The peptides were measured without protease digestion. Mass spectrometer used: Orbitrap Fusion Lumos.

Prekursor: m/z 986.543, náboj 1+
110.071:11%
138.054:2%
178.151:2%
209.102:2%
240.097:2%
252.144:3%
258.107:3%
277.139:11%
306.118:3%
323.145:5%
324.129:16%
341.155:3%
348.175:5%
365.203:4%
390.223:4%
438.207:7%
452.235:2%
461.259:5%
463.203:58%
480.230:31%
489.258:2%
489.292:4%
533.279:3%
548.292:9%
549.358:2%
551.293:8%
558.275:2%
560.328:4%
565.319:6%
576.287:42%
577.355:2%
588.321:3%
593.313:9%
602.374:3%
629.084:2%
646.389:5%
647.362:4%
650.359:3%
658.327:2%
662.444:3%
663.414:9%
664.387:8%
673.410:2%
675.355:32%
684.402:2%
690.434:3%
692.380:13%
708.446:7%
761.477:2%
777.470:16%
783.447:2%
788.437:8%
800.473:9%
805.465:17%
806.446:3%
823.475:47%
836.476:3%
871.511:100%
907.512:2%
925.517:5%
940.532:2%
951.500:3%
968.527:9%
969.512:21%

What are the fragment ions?
mz,ion
663.41,y5+
800.47,y6+ +H
871.51,y7+ +A
324.13,b3+ +DAH
480.23,b4+ +R
593.31,b5+ +I
692.38,b6+ +V
805.47,b7+ +L
646.39,y5-NH3+
783.45,y6-NH3+
463.20,b4-NH3+
576.29,b5-NH3+
675.36,b6-NH3+
788.44,b7-NH3+
452.24,a4+
565.32,a5+
664.39,a6+
777.47,a7+
968.53,precursor-H2O+
969.51,precursor-NH3+
209.10,AH internal
365.20,AHR internal
110.07,immonium H

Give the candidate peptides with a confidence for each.
DAHRIVLY
Confidence in the match: 99%

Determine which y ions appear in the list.
y5, y6 and y7.

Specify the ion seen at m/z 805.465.
m/z 805.465 represents b7+, namely the first 7 residues (DAHRIVL), charge 1+.

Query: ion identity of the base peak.
m/z: 871.511 | Ion: y7+ | Description: the last 7 residues (AHRIVLY), charge 1+